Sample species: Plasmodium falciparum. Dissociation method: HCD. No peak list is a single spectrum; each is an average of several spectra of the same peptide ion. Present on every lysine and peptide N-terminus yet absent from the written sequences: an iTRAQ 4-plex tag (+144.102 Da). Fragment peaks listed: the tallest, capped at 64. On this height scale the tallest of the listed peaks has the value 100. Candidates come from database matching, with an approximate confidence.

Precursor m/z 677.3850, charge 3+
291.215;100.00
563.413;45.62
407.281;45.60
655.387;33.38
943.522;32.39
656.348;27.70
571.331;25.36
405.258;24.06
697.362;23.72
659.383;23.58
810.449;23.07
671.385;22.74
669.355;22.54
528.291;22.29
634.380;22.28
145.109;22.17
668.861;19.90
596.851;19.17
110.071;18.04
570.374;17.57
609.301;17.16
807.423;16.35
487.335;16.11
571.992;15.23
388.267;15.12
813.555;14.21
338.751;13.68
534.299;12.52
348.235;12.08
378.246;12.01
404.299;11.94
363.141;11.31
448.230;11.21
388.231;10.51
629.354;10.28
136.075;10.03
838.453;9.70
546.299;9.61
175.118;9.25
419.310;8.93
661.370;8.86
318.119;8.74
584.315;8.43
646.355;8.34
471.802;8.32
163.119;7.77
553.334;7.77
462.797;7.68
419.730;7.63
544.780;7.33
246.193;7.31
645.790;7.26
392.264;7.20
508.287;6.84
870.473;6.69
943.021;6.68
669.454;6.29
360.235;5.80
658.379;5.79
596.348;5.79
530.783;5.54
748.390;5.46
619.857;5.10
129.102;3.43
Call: KYEESYEHLKK (confident, 99%)
Modifications: only the fixed ones
Calculated mass: 2029.1331 Da
Explained intensity: 43%
Bonds covered: 9 of 10
Labelled peaks: imm(H) at 110.07; imm(Y) at 136.08; cleaved tag at 145.11; y1 at 291.22; y3^2+ at 338.75; y4^2+ at 407.28; b4^2+ at 419.73; y5-18^2+ at 462.80; y5^2+ at 471.80; b6^2+ at 544.78; y6^2+ at 553.33; y2 at 563.41; y7^2+ at 596.85; b7^2+ at 609.30; y8^2+ at 661.37; prec-18^3+ at 671.39; y10^2+ at 807.42; a4 at 810.45; y4 at 813.56; b4 at 838.45; b10^2+ at 870.47